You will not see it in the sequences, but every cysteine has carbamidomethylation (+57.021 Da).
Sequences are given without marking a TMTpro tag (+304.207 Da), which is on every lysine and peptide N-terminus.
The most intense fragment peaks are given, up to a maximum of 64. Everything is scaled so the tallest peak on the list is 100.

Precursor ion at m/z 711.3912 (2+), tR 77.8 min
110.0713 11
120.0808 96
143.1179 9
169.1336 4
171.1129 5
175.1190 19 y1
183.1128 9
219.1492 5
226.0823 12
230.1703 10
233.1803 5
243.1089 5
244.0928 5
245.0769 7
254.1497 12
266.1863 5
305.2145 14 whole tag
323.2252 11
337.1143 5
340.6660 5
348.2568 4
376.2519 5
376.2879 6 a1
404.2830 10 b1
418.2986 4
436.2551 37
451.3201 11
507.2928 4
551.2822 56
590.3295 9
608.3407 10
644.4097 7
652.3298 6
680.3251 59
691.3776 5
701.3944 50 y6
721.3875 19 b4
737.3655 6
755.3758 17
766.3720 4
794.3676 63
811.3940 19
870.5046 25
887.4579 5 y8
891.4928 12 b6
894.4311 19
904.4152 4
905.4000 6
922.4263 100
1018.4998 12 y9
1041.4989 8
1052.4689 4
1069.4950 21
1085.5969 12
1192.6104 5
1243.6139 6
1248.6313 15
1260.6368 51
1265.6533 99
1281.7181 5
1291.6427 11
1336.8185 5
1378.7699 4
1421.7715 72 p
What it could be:
1. VMADLGLNER: good, 90%
PTMs: only the fixed ones | Molecular formula: C54[13C]7H105N15[15N]2O19S | Calculated monoisotopic mass: 1420.7669 Da | Precursor error: +0.7 ppm | Intensity explained: 19% | Bonds covered: 5 of 9 | Order not shown by the fragments: A3-D4, L5-G6, L7-E9

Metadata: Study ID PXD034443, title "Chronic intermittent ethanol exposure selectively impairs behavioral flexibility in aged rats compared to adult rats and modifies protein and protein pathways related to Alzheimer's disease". Species of origin: Rattus norvegicus. Experimental condition: material: hippocampus; time: young adult (8 weeks old at start); tmt mix: ethanol gavage and water gavage rats; fraction: 1. The enzyme used for digestion was trypsin. Mass spectrometer: Q Exactive HF.